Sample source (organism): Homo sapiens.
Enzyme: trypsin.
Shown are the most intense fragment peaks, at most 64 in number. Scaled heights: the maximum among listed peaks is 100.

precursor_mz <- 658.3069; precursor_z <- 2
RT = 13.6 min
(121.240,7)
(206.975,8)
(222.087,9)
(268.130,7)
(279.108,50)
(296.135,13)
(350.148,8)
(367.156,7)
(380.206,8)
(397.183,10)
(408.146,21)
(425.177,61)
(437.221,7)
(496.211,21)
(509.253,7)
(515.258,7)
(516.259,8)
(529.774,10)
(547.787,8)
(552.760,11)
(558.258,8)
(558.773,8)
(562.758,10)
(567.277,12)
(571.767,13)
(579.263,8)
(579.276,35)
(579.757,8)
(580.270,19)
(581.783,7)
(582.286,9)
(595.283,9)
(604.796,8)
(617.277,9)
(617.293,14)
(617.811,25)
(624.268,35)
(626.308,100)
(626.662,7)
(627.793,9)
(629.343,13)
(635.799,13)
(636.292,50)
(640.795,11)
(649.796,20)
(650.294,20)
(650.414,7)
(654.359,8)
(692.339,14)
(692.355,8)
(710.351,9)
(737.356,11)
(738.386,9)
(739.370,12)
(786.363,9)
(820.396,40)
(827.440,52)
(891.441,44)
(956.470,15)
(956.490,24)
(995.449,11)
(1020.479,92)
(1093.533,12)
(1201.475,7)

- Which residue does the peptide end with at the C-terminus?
  R = arginine.

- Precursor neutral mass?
  1314.599 Da, obtained as 2 × (m/z − 1.00728).

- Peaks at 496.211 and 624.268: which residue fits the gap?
  Difference 128.057, in line with glutamine (Q) (residue mass 128.059).

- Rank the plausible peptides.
  1. (cam)-THEAQIQEM(ox)R (very likely, 85%)
2. other (long shot, 15%)

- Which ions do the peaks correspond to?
  296.135 (b2), 397.183 (a3), 425.177 (b3), 437.221 (y7-H2O^2+), 496.211 (b4), 515.258 (y4-CH4SO), 579.263 (y4), 579.276 (y9^2+), 624.268 (b5), 626.308 (prec-CH4SO^2+), 649.796 (prec-NH3^2+), 650.294 (prec-NH3^2+ isotope), 692.339 (y5), 737.356 (b6), 820.396 (y6), 827.440 (y7-CH4SO), 891.441 (y7), 1020.479 (y8), 1093.533 (y9-CH4SO)

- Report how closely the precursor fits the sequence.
  Error in ppm: +0.5 (calculated m/z 658.3066).

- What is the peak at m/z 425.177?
  You are looking at b3 at m/z 425.177, which corresponds to the first 3 residues (THE), charge 1+.

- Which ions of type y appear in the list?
  y4, y5, y6, y7, y8 and y9.

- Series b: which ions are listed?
  b2, b3, b4, b5 and b6.